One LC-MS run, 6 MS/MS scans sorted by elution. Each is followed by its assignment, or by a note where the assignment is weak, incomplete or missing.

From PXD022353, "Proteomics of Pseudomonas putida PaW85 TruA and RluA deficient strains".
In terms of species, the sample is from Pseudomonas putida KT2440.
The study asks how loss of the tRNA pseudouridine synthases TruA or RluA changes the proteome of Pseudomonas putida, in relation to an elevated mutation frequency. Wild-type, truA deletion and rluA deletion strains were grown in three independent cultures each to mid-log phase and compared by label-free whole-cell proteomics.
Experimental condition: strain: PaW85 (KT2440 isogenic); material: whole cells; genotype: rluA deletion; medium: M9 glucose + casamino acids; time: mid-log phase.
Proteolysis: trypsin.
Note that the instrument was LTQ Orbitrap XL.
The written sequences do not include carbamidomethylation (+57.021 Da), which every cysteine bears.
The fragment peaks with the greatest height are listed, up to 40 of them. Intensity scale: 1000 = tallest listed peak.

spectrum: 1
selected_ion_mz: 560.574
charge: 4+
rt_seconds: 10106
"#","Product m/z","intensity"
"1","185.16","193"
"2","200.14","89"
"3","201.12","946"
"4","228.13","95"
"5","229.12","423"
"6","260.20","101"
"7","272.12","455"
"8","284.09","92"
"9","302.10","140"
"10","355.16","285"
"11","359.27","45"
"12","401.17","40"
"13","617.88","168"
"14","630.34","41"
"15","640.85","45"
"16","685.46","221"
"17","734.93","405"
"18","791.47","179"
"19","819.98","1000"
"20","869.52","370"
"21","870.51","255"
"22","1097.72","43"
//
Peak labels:
y2	260.20
y3	359.27
y7	685.46
y11	1097.72
y12++	617.88
y15++	791.47
y16++	819.98
y17++	869.52
b2	229.12
b4	401.17
a2	201.12
int(VGA)	228.13
int(GDV)	272.12
int(EGD-H2O)	284.09
int(EGD)	302.10
Top hit: VEGDVVGAYLHGNKIGAVVVLK isolated at M+2
Confidence: 50%
Could also be: VEGDVVGAYLHGNKIGVAVVLK isolated at M+2 (40%)
The fragments do not clearly separate these candidates.

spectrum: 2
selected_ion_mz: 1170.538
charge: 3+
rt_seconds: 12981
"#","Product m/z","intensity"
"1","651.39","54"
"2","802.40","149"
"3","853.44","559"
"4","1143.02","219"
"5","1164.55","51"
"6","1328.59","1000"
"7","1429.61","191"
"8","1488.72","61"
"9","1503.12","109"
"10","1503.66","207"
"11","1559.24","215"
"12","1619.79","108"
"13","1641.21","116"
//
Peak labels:
y7	802.40
y13	1619.79
y18++	1143.02
y21++	1328.59
y23++	1429.61
y24++	1503.12
y26++	1641.21
b5	651.39
b7	853.44
parent-NH3+++	1164.55
Top hit: KVYLFSDPNCPYCNMFWEQARPWVESGK isolated at M+1
Confidence: 90%
Intensity explained: 84%
Cleavages seen: 7 of 27
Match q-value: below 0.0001
From protein: Thiol:disulfide interchange protein (dsbG, Q88F62)
Location: 121-148

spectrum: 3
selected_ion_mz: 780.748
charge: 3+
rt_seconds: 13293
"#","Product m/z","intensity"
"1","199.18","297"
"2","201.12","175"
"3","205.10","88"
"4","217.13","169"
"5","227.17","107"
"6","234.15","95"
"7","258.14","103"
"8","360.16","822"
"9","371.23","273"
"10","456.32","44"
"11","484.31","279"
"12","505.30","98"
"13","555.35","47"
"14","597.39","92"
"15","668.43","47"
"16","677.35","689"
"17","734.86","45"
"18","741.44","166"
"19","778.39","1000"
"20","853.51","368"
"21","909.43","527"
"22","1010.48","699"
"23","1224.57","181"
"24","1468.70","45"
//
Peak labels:
y2	234.15
y5	505.30
y7	677.35
y8	778.39
y9	909.43
y10	1010.48
y12	1224.57
b2	227.17
b4	371.23
b5	484.31
b6	597.39
b7	668.43
b9	853.51
a2	199.18
a5	456.32
int(LS)	201.12
int(LSG)	258.14
Top hit: LLSGLLAGQP[Oxidation]FDVTMTGDASLSK isolated at M+3
Confidence: 85%
Intensity explained: 79%
Cleavages seen: 13 of 22
From protein: 3-phosphoshikimate 1-carboxyvinyltransferase (aroA, Q88M05)
Location: 410-432

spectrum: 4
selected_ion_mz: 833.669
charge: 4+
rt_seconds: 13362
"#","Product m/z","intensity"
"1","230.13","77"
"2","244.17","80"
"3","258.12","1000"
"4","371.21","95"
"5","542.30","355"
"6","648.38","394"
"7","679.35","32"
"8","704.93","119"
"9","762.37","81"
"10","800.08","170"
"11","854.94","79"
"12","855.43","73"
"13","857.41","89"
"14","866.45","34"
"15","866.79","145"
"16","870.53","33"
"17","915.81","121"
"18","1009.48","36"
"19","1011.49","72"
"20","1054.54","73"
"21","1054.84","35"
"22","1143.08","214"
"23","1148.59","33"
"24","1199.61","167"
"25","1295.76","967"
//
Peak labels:
y6	542.30
y7	679.35
y10	1009.48
y17++	854.94
y22++	1143.08
y22+++	762.37
y23++	1199.61
y23+++	800.08
y25+++	866.79
y26+++	915.81
y29+++	1011.49
y30+++	1054.54
y4-NH3	371.21
Top hit: AVEGTEFSILN[Deamidated]DAFKGPTLIAFSNEHPGAAAR
Confidence: 75%

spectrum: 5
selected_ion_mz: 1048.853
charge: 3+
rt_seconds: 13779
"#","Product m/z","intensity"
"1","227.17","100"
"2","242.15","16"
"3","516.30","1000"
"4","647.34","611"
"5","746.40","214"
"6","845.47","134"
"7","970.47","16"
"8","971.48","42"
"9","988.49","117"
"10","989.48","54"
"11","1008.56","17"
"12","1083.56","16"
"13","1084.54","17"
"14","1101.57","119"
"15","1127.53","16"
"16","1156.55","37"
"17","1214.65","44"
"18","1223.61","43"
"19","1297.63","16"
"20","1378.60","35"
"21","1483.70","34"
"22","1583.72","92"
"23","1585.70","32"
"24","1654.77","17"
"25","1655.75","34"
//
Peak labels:
y4	516.30
y21++	1156.55
b2	227.17
b10	988.49
b11	1101.57
b12	1214.65
b10-H2O	970.47
b10-NH3	971.48
b11-H2O	1083.56
b11-NH3	1084.54
int(LQ)	242.15
Top hit: LILSDSNSSALLQEAGNDDSSYVVM[Oxidation]PMRL isolated at M+3
Confidence: 60%

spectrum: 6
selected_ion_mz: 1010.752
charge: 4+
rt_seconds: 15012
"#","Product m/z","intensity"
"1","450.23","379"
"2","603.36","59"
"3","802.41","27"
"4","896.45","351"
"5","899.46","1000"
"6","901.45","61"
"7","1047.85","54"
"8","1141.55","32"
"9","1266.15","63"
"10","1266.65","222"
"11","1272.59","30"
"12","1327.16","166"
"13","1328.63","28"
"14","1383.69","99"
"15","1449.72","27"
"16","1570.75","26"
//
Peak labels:
y7	802.41
y8	899.46
y8++	450.23
y10	1141.55
y11	1272.59
b24++	1327.16
b25++	1383.69
Top hit: ETLEILGVHCFGYQASEIVHIGQAIMNQPGEQNNLK isolated at M+2
Confidence: 60%